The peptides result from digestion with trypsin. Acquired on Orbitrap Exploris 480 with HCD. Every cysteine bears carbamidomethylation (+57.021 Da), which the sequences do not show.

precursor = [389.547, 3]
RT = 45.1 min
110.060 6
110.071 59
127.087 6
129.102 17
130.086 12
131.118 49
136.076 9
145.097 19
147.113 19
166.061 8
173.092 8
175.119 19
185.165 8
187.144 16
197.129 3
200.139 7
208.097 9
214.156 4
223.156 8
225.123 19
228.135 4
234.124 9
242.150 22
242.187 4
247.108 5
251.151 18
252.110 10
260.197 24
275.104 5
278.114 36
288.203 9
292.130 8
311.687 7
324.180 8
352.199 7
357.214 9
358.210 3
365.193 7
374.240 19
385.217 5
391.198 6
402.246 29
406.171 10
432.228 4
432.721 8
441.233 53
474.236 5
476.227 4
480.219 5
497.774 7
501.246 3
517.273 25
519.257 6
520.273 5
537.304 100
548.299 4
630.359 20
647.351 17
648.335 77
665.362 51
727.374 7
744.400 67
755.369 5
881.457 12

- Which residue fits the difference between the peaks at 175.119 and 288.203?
  Gap: 113.084 | Match: leucine or isoleucine (L/I) | Residue mass: 113.084

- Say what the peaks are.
  m/z 175.119: y_1 +R
m/z 288.203: y_2 +I
m/z 402.246: y_3 +N
m/z 517.273: y_4 +D
m/z 630.359: y_5 +L
m/z 744.400: y_6 +N
m/z 881.457: y_7 +H
m/z 441.233: y_7 2+
m/z 497.774: y_8 2+ +L
m/z 548.299: y_9 2+ +T
m/z 173.092: b_2 +AT
m/z 385.217: y_3-NH3
m/z 727.374: y_6-NH3
m/z 432.228: y_7-H2O 2+
m/z 432.721: y_7-NH3 2+
m/z 145.097: a_2
m/z 352.199: internal TLH
m/z 365.193: internal LHN
m/z 480.219: internal HNLD
m/z 110.071: immonium H

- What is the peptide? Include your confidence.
  ATLHNLDNIR 99%

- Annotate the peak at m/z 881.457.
  At m/z 881.457: y_7, corresponding to the last 7 residues (HNLDNIR), charge 1+.

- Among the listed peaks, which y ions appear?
  y1, y2, y3, y4, y5, y6, y7, y8 and y9.

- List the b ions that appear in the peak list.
  b2.